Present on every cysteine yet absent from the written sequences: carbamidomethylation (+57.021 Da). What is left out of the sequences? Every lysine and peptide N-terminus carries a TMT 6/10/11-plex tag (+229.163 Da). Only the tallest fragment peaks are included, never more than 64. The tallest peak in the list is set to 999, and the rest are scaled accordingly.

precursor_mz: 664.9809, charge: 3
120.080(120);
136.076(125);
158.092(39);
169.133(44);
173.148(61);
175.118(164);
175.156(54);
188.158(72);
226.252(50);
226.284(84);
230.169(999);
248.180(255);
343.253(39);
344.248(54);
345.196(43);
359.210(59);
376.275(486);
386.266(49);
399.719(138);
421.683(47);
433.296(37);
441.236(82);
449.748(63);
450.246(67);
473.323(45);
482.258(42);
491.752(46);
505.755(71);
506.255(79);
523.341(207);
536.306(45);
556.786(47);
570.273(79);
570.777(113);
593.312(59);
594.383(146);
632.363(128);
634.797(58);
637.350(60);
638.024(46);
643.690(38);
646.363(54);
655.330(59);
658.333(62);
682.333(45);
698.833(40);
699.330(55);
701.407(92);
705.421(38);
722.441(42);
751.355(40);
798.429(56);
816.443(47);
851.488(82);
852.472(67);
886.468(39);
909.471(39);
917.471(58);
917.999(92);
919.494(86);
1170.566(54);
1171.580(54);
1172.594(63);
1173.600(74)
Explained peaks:
| m/z | ion |
|---|---|
| 230.169 | tag ion |
| 345.196 | b1 |
| 376.275 | y1 |
| 421.683 | b5²⁺ |
| 482.258 | b2 |
| 536.306 | y2 |
| 637.350 | y3 |
| 682.333 | b4 |
Sequences that fit:
* DHAECPVSACTCK | probable
PTMs: only the fixed ones
Molecular formula: C75[13C]8H135N21[15N]2O27S3
Theoretical neutral mass: 1991.9269 Da
Backbone bonds with an ion: 7 of 12
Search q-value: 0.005
Protein's organism: Homo sapiens
Measured neutral mass: 1991.921 Da

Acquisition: Source organism: Homo sapiens. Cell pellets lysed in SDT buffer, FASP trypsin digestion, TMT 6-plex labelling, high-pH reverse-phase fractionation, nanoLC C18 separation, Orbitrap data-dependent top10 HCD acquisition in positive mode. Sample conditions: strain: SaOS-2; material: osteosarcoma cells; tmt mix: MST4 overexpression and empty vector control, three replicates each. Enzymatic digestion was performed using trypsin. MS instrument: Orbitrap Fusion | fragmentation: HCD.